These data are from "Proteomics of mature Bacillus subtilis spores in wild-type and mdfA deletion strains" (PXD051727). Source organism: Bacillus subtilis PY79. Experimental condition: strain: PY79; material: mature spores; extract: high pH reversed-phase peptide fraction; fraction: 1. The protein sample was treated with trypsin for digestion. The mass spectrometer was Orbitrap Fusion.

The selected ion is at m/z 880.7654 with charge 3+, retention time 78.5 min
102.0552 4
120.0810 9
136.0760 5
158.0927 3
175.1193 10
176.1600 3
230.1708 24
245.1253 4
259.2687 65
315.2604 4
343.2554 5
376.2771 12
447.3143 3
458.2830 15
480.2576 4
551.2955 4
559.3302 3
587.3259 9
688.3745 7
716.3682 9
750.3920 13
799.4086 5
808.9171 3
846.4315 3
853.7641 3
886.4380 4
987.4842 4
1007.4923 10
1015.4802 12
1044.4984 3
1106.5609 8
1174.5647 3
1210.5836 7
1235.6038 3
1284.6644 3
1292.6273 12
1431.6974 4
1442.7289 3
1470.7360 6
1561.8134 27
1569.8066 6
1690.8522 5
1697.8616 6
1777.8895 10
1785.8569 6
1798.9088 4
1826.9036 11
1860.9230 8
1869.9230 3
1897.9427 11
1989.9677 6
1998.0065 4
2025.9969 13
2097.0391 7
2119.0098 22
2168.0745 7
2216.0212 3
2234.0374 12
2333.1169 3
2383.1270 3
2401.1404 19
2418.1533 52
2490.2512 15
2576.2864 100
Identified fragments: immonium E (102.06) | immonium F (120.08) | y1-17 (158.09) | y1 (175.12) | tag ion (230.17) | y2-17 (245.13) | a1 (315.26) | b1 (343.26) | b2 (458.28) | y4 (480.26) | y5 (551.30) | a3 (559.33) | b3 (587.33) | a4 (688.37) | b4 (716.37) | y7 (750.39) | b5-64 (799.41) | b6-64 (886.44) | y9 (1007.49) | b7-64 (1015.48) | y10 (1106.56) | y11 (1235.60) | b9-64 (1284.66) | y12 (1292.63) | y13-17 (1431.70) | b11-64 (1470.74) | y14 (1561.81) | b12-64 (1569.81) | y15 (1690.85) | b13-64 (1697.86) | y16 (1777.89) | b14-64 (1826.90) | y17-64 (1860.92) | b15-64 (1897.94) | y18-64 (1989.97) | b16-64 (2026.00) | b17-64 (2097.04) | y19-64 (2119.01) | b18-64 (2168.07) | y20-64 (2234.04)
Interpretation: (+229.16)-LDEEM(+15.99)SEIRGEVQEAQAAFSR
Chance of being right: 0.99
Modifications: a TMT 6/10/11-plex tag on the N-terminus and oxidation on M5
Formula: C107[13C]4H179N30[15N]O41S
Precursor error: +1.7 ppm
Cleavages seen: 15 of 20
Observed mass: 2639.274 Da
Residues whose order the peaks leave open: I8-R9, Q13-E14, A15-Q16, A18-S20